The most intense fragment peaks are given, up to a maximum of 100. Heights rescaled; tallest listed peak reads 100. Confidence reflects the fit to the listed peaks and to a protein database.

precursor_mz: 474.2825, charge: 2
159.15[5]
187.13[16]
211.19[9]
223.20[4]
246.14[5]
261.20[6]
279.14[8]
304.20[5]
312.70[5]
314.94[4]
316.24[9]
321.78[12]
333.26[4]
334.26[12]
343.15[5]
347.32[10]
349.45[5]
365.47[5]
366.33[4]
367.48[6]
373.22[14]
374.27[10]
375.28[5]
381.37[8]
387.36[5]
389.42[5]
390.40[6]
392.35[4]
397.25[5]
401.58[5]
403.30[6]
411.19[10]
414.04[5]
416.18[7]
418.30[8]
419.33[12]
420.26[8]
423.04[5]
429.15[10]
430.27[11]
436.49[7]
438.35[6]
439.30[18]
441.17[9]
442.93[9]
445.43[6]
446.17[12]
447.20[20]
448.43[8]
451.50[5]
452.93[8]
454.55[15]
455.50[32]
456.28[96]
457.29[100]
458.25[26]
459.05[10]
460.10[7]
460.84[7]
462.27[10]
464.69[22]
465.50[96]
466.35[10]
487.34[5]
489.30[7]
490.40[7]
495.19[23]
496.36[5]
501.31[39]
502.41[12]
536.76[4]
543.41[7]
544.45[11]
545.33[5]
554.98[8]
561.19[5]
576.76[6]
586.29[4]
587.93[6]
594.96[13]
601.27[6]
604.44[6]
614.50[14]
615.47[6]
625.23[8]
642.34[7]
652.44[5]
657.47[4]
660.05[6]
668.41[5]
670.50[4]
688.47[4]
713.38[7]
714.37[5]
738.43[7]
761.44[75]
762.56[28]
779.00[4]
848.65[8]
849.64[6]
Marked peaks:
501.31 → y_5
614.50 → y_6 +I
761.44 → y_7 +F
381.37 → y_7++
848.65 → y_8 +S
187.13 → b_2 +VS
334.26 → b_3 +F
447.20 → b_4 +I
544.45 → b_5 +P
688.47 → b_7 +SG
316.24 → b_3-H2O
429.15 → b_4-H2O
159.15 → a_2
465.50 → parent-H2O++
502.41 → y_5 iso1
545.33 → b_5 iso1
615.47 → y_6 iso1
762.56 → y_7 iso1
Sequence: VSFIPSGIK
Probability: 95%
Mods: none
Chemical formula: C45H74N10O12
Calculated monoisotopic mass: 946.5488 Da
Precursor error: +1.8 ppm
Share of listed intensity explained: 31%
Measured neutral mass: 946.550 Da
Order not fixed by the main ion series: S6-G7, I8-K9

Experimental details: The analysed material came from Clostridioides difficile 050-P50-2011. Cells lysed by sonication in urea/thiourea/CHAPS buffer, acetone precipitation, SDS-PAGE with lanes cut into 10 slices, in-gel trypsin digestion; nanoLC (self-packed C18, 80 min acetic acid/acetonitrile gradient) on an Orbitrap Elite. Sample details: material: cells (cytoplasmic proteome); genotype: wild type; treatment: high iron; dose: 15 µM iron; time: exponential growth phase; medium: Clostridium difficile minimal medium (CDMM). Peptides were generated by digestion with trypsin. Fragmentation: CID; instrument: LTQ Orbitrap Elite. The fragment scans are low resolution (about ±0.5 m/z).